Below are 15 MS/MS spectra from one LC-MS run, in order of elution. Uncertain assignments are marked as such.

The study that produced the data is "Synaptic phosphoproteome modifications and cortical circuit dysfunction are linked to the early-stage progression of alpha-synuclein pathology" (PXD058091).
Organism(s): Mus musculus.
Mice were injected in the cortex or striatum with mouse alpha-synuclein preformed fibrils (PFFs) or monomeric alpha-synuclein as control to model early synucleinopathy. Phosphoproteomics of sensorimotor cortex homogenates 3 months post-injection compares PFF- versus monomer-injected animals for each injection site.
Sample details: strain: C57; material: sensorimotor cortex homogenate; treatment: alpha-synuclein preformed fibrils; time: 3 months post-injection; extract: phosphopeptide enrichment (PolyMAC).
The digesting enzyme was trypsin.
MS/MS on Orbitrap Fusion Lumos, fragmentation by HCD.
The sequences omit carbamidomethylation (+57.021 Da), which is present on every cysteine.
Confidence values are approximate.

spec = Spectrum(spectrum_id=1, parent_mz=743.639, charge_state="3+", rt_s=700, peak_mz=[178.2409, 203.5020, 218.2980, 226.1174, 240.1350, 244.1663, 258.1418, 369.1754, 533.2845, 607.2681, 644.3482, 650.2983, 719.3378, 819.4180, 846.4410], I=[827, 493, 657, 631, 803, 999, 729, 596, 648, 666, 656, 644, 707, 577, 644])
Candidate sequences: unassigned
Measured neutral mass: 2227.895 Da

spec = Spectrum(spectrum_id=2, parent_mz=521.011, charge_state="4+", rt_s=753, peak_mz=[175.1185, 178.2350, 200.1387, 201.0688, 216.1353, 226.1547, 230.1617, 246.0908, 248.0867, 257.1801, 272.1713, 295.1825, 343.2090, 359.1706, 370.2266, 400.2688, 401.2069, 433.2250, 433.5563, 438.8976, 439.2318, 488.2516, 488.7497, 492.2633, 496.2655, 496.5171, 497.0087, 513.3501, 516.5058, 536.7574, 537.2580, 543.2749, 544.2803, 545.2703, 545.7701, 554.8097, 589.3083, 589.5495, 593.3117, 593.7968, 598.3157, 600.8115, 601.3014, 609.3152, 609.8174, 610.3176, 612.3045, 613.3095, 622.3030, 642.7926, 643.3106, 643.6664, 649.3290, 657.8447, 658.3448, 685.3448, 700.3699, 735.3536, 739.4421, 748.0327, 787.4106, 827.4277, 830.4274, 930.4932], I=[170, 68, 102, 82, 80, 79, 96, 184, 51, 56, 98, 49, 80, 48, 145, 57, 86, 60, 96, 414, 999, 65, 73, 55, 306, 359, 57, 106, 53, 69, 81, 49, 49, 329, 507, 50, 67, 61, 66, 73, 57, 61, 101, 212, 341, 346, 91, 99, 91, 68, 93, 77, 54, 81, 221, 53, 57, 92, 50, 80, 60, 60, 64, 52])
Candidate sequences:
#1 LRQQSSSSKGDS[Phospho]PELKPR as its M+1 isotope | 85%
#2 LRQQSSSS[Phospho]KGDSPELKPR as its M+1 isotope | 10%
The fragments leave the site open.
Measured neutral mass: 2080.015 Da (M+1 peak)
Order not fixed by the main ion series: L1-S6, S8-S12, P13-E14
Peaks accounted for, assuming the first: 496.5171: precursor-H3PO4⁴⁺ 13C, 496.2655: precursor-H3PO4⁴⁺, 175.1185: y1, 370.2266: y6²⁺, 513.3501: y4, 272.1713: y2, 735.3536: b14-H3PO4²⁺, 622.3030: b12-H3PO4²⁺, 787.4106: b7, 700.3699: b6, 400.2688: y3, 598.3157: y11-H3PO4²⁺, 257.1801: y4²⁺, 685.3448: y13-H3PO4²⁺, 516.5058: precursor-NH3⁴⁺, 554.8097: y10-H3PO4²⁺, 739.4421: y6

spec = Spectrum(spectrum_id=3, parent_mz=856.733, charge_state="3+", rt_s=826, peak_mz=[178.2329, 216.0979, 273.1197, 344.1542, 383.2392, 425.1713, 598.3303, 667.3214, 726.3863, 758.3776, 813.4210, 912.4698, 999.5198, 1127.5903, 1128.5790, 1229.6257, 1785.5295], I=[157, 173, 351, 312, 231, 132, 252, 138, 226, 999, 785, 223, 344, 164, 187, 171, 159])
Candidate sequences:
#1 ASNAST[Phospho]PTKGNTETGASVSQTNHVK as its M+1 isotope | 45%
#2 ASNASTPT[Phospho]KGNTETGASVSQTNHVK as its M+1 isotope | 15%
#3 ASNASTPTKGNT[Phospho]ETGASVSQTNHVK as its M+1 isotope | 15%
#4 ASNASTPTKGNTET[Phospho]GASVSQTNHVK as its M+1 isotope | 10%
#5 anything else | 15%
The fragments leave the site open.
Measured neutral mass: 2567.177 Da (M+1 peak)
Peaks accounted for, assuming the first: 813.4210: y7, 273.1197: b3, 999.5198: y9, 344.1542: b4, 598.3303: y5, 383.2392: y3, 726.3863: y6, 216.0979: internal NT, 1127.5903: y11

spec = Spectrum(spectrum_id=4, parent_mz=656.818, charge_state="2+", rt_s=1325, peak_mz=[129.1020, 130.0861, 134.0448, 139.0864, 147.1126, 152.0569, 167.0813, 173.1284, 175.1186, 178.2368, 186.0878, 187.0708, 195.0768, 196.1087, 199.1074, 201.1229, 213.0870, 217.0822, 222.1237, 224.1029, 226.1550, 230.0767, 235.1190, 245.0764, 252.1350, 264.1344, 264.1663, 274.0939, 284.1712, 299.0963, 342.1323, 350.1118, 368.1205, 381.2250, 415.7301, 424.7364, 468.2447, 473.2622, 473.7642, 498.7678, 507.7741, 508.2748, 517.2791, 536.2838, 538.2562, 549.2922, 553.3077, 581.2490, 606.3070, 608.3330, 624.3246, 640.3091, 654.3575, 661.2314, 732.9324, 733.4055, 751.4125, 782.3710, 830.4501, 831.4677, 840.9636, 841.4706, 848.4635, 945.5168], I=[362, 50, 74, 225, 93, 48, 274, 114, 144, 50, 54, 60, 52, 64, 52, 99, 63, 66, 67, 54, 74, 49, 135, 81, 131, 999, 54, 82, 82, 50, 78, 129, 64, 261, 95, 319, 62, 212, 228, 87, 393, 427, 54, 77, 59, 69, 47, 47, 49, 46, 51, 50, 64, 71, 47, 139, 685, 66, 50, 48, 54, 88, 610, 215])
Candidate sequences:
#1 VTS[Phospho]PPPTTAPHK | 99%
Measured neutral mass: 1311.621 Da
Termini: one end was not made by the enzyme
Order not fixed by the main ion series: V1-T2, T8-A9
Peaks accounted for: 751.4125: y7, 848.4635: y8, 508.2748: y10-H3PO4²⁺ 13C, 507.7741: y10-H3PO4²⁺, 129.1020: y1-H2O, 424.7364: y8²⁺, 381.2250: y3, 473.7642: y9²⁺ 13C, 945.5168: y9, 473.2622: y9²⁺, 733.4055: y7-H2O, 235.1190: internal PH, 350.1118: b3-H2O, 173.1284: a2, 201.1229: b2, 415.7301: y8-H2O²⁺, 147.1126: y1, 284.1712: y2, 536.2838: y5-NH3, 654.3575: y6, 368.1205: b3, 468.2447: internal PPTTA, 199.1074: internal PT, 830.4501: y8-H2O, 130.0861: y1-NH3, 553.3077: y5

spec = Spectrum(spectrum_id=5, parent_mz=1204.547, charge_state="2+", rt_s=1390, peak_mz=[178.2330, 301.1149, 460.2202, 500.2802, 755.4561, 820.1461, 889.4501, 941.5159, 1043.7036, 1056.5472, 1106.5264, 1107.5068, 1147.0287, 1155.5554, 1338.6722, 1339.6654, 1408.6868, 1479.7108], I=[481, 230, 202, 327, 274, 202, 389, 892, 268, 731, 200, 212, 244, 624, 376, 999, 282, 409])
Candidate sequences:
#1 AS[Phospho]SATDGQLASPGEN[Deamidated]GEVRPGQAK | 55%
#2 anything else | 45%
Measured neutral mass: 2407.079 Da
Peaks accounted for: 1339.6654: y13, 941.5159: y9, 1056.5472: y10, 1155.5554: precursor-H3PO4²⁺, 889.4501: y18-H2O²⁺, 500.2802: y5, 1408.6868: y14-H2O, 755.4561: y7, 301.1149: internal DGQ

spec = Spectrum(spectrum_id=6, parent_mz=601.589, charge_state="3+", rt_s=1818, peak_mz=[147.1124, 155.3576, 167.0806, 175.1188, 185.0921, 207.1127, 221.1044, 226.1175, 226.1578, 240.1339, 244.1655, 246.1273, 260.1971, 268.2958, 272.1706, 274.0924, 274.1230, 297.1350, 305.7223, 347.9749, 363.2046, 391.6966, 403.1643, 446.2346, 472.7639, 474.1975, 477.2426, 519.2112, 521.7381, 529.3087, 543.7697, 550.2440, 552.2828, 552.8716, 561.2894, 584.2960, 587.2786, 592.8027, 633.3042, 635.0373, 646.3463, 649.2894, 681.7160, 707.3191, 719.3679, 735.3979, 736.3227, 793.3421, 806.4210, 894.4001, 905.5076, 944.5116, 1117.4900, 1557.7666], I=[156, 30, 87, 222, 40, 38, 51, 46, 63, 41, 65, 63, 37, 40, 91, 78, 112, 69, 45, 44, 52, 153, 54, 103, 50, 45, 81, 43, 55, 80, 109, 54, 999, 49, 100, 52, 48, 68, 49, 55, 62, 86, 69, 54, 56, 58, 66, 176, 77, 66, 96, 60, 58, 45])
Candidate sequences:
#1 ICLEAGS[Phospho]PTGSGDQSSR as its M+1 isotope | 95%
Measured neutral mass: 1801.745 Da (M+1 peak)
Order not fixed by the main ion series: I1-C2, L3-A5, G6-P8, G12-D13, Q14-S16
Peaks accounted for: 175.1188: y1, 793.3421: y8, 274.1230: b2, 649.2894: y6, 477.2426: y4, 736.3227: y7, 894.4001: y9, 246.1273: a2, 1117.4900: y12-H3PO4, 403.1643: internal CLE, 587.2786: b5

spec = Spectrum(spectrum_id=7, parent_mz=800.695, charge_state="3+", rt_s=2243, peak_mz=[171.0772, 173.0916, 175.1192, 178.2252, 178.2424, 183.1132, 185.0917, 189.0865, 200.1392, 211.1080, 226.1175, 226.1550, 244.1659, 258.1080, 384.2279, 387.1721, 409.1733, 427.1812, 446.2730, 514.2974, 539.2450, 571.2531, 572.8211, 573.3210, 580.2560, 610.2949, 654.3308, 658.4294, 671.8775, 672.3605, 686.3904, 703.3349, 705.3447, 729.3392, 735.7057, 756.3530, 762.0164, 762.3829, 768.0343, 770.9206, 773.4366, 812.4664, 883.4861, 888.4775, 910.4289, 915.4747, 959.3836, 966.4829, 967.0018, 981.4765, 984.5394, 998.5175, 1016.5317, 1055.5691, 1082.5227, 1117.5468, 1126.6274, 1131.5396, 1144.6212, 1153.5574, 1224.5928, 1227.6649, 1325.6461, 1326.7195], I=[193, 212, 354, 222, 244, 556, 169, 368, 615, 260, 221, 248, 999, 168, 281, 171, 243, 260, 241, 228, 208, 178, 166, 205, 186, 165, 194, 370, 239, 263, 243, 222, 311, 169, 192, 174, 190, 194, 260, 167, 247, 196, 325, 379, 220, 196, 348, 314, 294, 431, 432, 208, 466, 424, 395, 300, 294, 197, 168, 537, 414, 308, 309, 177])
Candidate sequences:
#1 TST[Phospho]PTGHGAS[Phospho]PTKQDDLVISAR as its M+1 isotope | 55%
#2 TSTPT[Phospho]GHGAS[Phospho]PTKQDDLVISAR as its M+1 isotope | 10%
#3 TST[Phospho]PT[Phospho]GHGASPTKQDDLVISAR as its M+1 isotope | 10%
#4 anything else | 25%
The fragments leave the site open.
Measured neutral mass: 2399.063 Da (M+1 peak)
Peaks accounted for, assuming the first: 1016.5317: y9, 888.4775: y8, 658.4294: y6, 189.0865: b2, 175.1192: y1, 966.4829: y19-H3PO4²⁺, 1227.6649: y11-H2O, 1126.6274: y10-H2O, 773.4366: y7, 446.2730: y4, 671.8775: y12²⁺, 998.5175: y9-H2O, 573.3210: y10²⁺ 13C, 171.0772: b2-H2O, 1144.6212: y10, 572.8211: y10²⁺

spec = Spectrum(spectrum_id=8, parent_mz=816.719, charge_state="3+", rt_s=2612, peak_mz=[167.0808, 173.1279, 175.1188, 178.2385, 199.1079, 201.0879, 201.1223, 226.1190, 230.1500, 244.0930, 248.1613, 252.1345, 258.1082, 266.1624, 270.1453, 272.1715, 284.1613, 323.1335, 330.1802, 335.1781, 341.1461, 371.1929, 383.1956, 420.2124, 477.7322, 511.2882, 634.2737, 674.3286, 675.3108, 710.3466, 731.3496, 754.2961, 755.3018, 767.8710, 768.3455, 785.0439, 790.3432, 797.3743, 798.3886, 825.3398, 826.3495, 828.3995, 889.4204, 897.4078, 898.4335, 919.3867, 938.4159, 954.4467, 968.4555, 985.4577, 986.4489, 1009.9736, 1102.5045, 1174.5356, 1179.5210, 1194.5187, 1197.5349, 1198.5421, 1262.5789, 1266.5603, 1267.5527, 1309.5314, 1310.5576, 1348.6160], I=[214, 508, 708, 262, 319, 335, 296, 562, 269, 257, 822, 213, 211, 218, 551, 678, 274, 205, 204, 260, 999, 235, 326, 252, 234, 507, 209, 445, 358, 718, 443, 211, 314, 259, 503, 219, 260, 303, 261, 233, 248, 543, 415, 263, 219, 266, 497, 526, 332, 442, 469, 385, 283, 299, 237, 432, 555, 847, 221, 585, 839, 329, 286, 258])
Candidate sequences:
#1 LSSLTAPVGEKS[Phospho]PDSTSPSYSTR as its M+1 isotope | 85%
#2 anything else | 15%
Measured neutral mass: 2447.135 Da (M+1 peak)
Order not fixed by the main ion series: L1-S2, S3-S12, P18-T22
Peaks accounted for: 1198.5421: y11 13C, 1267.5527: y12-H3PO4 13C, 710.3466: y6, 175.1188: y1, 1266.5603: y12-H3PO4, 1197.5349: y11, 270.1453: b3-H2O, 173.1279: a2, 511.2882: internal PVGEK, 674.3286: b13²⁺, 985.4577: y9, 797.3743: y7, 201.1223: b2, 1179.5210: y11-H2O, 898.4335: y8

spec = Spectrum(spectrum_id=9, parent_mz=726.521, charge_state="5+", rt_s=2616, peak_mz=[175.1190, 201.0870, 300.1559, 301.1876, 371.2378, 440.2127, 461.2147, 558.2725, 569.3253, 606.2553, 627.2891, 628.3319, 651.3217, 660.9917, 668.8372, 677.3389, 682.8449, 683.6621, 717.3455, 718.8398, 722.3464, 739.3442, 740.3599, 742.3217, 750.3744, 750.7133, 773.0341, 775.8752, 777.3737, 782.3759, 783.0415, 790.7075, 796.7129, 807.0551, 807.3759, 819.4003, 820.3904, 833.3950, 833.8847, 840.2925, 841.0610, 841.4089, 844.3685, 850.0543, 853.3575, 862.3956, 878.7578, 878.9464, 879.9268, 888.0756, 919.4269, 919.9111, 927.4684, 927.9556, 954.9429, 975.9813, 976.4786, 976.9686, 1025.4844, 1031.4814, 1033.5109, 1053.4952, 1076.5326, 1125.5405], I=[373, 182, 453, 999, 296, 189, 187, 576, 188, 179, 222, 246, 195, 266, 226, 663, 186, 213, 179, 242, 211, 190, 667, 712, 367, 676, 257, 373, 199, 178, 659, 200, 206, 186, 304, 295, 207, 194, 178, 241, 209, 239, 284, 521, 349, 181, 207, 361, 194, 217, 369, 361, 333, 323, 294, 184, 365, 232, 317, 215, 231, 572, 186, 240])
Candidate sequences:
#1 GDTSTTKPGAHPTLDAN[Deamidated]GDALGHTACLQDS[Phospho]PCPGK | 90%
Measured neutral mass: 3627.569 Da
Order not fixed by the main ion series: G1-H11, P12-L14, G18-D19, L21-H23, L27-Q28, D29-S30, P33-K35
Peaks accounted for: 301.1876: y3, 742.3217: y7-H3PO4, 740.3599: b15²⁺, 558.2725: y5, 1053.4952: b11, 850.0543: b26³⁺, 300.1559: internal LDA, 775.8752: b16²⁺, 919.4269: b19²⁺, 954.9429: b20²⁺, 773.0341: b24³⁺, 840.2925: y7, 627.2891: y6-H3PO4, 1031.4814: b22-NH3²⁺, 796.7129: b25³⁺, 833.3950: b17²⁺, 739.3442: b23³⁺, 461.2147: y4, 682.8449: b14²⁺

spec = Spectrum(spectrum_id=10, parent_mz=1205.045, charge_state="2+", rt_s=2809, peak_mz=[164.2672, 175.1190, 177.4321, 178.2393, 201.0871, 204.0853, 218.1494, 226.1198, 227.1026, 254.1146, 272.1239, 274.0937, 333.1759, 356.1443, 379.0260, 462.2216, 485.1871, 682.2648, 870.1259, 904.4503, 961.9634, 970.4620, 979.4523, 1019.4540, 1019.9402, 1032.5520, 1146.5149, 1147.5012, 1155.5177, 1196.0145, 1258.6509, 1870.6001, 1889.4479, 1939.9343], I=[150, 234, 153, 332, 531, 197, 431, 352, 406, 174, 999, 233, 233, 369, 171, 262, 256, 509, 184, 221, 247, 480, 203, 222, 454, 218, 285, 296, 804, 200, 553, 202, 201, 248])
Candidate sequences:
#1 EAAVPEEEGGT[Phospho]PEKEISIEDAK as its M+1 isotope | 90%
Measured neutral mass: 2408.075 Da (M+1 peak)
Order not fixed by the main ion series: E1-A2, P5-T11, P12-E13, K14-I18, A21-K22
Peaks accounted for: 272.1239: b3, 1258.6509: y11, 201.0871: b2, 970.4620: y18-H3PO4²⁺, 218.1494: y2, 227.1026: internal PE, 356.1443: internal PEE, 462.2216: y4, 485.1871: internal PEEE, 333.1759: y3, 1019.4540: y18²⁺, 1032.5520: y9, 1196.0145: precursor-NH3²⁺, 254.1146: b3-H2O

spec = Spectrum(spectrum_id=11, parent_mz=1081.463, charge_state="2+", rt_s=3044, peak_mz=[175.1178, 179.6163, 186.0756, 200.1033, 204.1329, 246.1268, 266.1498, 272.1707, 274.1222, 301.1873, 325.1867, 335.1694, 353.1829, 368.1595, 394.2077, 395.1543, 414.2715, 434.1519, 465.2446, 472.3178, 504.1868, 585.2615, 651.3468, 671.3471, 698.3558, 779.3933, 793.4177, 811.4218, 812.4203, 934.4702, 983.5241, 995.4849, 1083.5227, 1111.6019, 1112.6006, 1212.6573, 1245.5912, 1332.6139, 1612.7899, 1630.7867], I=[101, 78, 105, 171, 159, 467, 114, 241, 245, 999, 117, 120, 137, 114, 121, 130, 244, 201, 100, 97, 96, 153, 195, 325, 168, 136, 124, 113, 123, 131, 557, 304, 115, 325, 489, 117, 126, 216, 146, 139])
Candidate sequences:
#1 CICPSLSYSPASS[Phospho]PQSSPR as its M+1 isotope | 55%
#2 CICPSLSYSPAS[Phospho]SPQSSPR as its M+1 isotope | 10%
#3 anything else | 35%
The fragments leave the site open.
Measured neutral mass: 2160.911 Da (M+1 peak)
Peaks accounted for, assuming the first: 246.1268: a2, 671.3471: y6, 995.4849: y10-H3PO4, 274.1222: b2, 272.1707: y2, 1332.6139: y13-H3PO4, 434.1519: b3, 1245.5912: y12-H3PO4, 175.1178: y1

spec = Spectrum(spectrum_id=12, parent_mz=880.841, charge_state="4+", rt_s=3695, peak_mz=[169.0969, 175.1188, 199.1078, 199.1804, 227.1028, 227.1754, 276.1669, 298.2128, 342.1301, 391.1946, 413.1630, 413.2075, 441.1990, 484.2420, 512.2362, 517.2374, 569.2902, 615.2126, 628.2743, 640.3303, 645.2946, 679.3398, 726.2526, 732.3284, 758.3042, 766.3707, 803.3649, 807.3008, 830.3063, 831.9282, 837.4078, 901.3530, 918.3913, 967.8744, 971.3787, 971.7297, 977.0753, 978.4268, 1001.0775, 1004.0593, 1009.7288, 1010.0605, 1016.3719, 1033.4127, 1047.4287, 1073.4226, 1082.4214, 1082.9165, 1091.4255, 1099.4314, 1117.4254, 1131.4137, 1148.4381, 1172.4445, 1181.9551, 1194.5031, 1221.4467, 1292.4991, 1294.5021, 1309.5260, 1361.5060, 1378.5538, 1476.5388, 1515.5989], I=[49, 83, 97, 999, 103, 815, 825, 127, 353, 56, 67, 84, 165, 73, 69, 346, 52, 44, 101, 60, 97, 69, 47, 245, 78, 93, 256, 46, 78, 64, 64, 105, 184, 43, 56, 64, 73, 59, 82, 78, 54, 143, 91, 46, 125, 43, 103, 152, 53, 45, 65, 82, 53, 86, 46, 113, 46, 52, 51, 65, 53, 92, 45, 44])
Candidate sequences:
#1 LLAPEDVKQS[Phospho]PDEFCHS[Phospho]DFEDASQGS[Phospho]DTR | 90%
Measured neutral mass: 3519.335 Da
Order not fixed by the main ion series: P4-E20, S23-Q24, G25-S26
Peaks accounted for: 199.1804: a2, 276.1669: y2, 227.1754: b2, 342.1301: internal PED, 517.2374: y5-H3PO4, 803.3649: y8-H3PO4, 732.3284: y7-H3PO4, 918.3913: y9-H3PO4, 441.1990: internal PEDV, 298.2128: b3, 1047.4287: y10-H3PO4, 1194.5031: y11-H3PO4, 901.3530: y8, 227.1028: internal PE, 199.1078: internal PE-CO, 645.2946: y6-H3PO4, 1016.3719: y9, 175.1188: y1, 1131.4137: y19-H3PO4²⁺, 830.3063: y7, 1309.5260: y12-H3PO4, 391.1946: y3, 569.2902: internal PEDVK, 169.0969: internal AP, 726.2526: y6-NH3, 807.3008: y14-H3PO4²⁺, 1476.5388: y13-H3PO4, 615.2126: y5

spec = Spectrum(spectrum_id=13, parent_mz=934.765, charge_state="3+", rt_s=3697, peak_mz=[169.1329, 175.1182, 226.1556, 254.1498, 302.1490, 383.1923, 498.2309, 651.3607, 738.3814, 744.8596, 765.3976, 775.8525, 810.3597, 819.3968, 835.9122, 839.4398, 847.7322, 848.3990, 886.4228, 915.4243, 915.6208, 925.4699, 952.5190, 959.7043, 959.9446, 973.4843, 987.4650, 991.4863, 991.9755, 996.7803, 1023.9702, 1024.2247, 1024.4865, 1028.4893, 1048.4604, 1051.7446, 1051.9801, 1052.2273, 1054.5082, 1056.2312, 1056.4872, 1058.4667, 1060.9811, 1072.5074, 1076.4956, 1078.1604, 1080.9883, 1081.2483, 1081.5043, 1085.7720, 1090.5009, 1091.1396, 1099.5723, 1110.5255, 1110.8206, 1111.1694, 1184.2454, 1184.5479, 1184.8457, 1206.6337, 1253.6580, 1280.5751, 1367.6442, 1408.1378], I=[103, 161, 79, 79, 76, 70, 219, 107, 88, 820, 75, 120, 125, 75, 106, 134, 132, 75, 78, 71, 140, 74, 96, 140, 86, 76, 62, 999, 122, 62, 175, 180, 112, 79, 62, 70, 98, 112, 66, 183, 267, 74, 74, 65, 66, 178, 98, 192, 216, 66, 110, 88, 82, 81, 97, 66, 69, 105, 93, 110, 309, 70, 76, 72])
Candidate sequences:
#1 VPAEGSEGTPEGQAGT[Phospho]PGFLTSPELHR as its M+1 isotope | 75%
#2 VPAEGSEGT[Phospho]PEGQAGTPGFLTSPELHR as its M+1 isotope | 10%
#3 anything else | 15%
The fragments leave the site open.
Measured neutral mass: 2801.273 Da (M+1 peak)
Peaks accounted for, assuming the first: 1253.6580: y11, 175.1182: y1, 839.4398: y7, 810.3597: b9-H2O, 651.3607: y5, 169.1329: a2, 952.5190: y8, 738.3814: y6, 1099.5723: y9, 987.4650: y18²⁺

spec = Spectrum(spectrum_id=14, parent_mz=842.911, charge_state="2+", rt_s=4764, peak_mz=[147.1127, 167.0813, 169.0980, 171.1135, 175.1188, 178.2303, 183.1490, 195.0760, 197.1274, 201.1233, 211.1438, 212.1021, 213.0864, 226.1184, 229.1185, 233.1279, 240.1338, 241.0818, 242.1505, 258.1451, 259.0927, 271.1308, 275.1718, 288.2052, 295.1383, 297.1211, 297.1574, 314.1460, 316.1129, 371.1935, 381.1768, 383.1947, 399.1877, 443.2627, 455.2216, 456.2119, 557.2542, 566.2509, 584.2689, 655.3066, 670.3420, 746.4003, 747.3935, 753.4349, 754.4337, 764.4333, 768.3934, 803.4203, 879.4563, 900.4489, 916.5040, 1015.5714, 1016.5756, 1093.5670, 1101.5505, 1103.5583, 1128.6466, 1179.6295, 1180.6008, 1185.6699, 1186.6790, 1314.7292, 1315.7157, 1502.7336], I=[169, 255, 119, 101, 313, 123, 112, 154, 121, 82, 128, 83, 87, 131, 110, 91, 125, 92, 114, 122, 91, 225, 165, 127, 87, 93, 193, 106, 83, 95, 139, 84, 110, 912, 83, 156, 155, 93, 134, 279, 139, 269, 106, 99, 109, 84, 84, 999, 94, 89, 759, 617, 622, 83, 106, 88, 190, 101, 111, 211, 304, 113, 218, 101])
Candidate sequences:
#1 [Formyl]-LEQGQAIDDLMPAQK | 85%
#2 anything else | 15%
Measured neutral mass: 1683.807 Da
Order not fixed by the main ion series: L1-E2, D8-M11, P12-A13
Peaks accounted for: 443.2627: y4, 655.3066: b6, 271.1308: b2, 297.1574: internal PAQ, 147.1127: y1, 275.1718: y2, 456.2119: b4, 381.1768: b3-H2O, 584.2689: b5, 258.1451: y2-NH3, 399.1877: b3, 1101.5505: y10, 314.1460: internal QGQ, 371.1935: a3, 566.2509: b5-H2O, 768.3934: b7

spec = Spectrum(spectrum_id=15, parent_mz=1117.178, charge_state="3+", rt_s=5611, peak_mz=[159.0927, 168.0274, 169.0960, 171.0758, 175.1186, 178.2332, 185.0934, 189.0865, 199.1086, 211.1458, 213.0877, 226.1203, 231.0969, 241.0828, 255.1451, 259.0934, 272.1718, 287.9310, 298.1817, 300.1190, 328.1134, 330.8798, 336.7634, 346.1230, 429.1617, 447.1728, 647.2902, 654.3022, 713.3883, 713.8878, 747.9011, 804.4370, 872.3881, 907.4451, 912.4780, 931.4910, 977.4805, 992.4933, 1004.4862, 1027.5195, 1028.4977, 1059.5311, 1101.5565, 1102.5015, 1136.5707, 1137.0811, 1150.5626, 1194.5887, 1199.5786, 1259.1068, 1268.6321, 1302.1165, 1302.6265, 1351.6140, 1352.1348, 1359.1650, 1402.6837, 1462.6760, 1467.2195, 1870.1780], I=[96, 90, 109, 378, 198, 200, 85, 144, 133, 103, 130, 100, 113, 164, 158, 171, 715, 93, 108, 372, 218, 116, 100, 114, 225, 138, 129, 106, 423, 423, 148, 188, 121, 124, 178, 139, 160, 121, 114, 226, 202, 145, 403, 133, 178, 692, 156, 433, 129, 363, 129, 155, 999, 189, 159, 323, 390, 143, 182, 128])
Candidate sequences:
#1 STEESLSEDAFTESELS[Phospho]PIREELLSSEPR as its M+2 isotope | 90%
Measured neutral mass: 3348.512 Da (M+2 peak)
Order not fixed by the main ion series: S1-T2, S5-L6, S7-S17, P18-R20, E21-E27
Peaks accounted for: 1302.6265: y23-H3PO4²⁺ 13C, 272.1718: y2, 1137.0811: y20-H3PO4²⁺ 13C, 713.3883: y12²⁺, 713.8878: y12²⁺ 13C, 171.0758: b2-H2O, 300.1190: b3-H2O, 1027.5195: y18-H3PO4²⁺, 429.1617: b4-H2O, 328.1134: internal EES-H2O, 175.1186: y1, 804.4370: y14-H3PO4²⁺, 1136.5707: y20-H3PO4²⁺, 912.4780: y8-H2O, 255.1451: y2-NH3, 1302.1165: y23-H3PO4²⁺, 747.9011: y13-H3PO4²⁺, 1059.5311: y9, 189.0865: b2, 447.1728: b4, 647.2902: b6, 346.1230: internal EES